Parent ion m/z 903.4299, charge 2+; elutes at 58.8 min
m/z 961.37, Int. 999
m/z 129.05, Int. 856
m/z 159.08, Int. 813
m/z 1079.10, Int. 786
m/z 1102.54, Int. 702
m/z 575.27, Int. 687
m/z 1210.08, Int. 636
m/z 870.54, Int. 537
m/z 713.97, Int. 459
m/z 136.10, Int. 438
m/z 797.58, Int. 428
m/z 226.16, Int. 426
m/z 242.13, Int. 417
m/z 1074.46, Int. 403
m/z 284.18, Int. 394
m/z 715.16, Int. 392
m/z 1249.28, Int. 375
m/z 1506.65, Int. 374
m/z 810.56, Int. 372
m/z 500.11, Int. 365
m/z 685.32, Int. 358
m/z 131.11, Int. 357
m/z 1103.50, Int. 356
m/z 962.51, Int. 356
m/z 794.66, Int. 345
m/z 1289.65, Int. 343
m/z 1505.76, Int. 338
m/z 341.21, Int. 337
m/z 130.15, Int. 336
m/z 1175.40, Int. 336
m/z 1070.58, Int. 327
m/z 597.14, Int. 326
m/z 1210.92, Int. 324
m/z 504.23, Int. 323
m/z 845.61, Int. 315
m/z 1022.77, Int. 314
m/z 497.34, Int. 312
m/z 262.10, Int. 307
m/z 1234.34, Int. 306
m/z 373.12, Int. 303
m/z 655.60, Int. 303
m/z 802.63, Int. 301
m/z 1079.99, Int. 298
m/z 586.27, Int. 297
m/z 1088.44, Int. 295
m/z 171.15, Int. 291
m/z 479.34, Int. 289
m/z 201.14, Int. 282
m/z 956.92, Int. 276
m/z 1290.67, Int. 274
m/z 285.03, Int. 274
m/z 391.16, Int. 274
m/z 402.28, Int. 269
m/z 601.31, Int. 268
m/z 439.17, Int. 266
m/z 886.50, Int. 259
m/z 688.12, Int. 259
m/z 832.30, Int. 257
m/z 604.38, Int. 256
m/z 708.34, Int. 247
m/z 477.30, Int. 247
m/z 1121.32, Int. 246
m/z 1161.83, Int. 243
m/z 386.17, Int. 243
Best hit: WNTDNTLGTEVALEDK
Conf.: 0.99
Modified residues: none
Elemental formula: C77H120N20O30
Backbone bonds with an ion: 11 of 15
Precursor neutral mass: 1804.845 Da
Peak identities:
y2+: 262.10
y3+: 391.16
y4+: 504.23
y5+: 575.27
y9+: 961.37
y10+: 1074.46
y11+: 1175.40
y12+: 1289.65
y14+: 1505.76
y15++: 810.56
b3+: 402.28
y1-H2O+: 129.05
y8-H2O+: 886.50
b4-NH3+: 500.11
y9+ iso1: 962.51
y12+ iso1: 1290.67
y14+ iso1: 1506.65

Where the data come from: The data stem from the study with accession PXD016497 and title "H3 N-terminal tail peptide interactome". The specimen is from Xenopus laevis. Sample details: material: egg extract; extract: biotinylated H3.3 N-terminal tail peptide pull-down, streptavidin beads. enzyme=trypsin. The mass spectrometer used was Orbitrap Fusion, with HCD as the fragmentation method. Expect fragment mass errors of up to 0.5 m/z.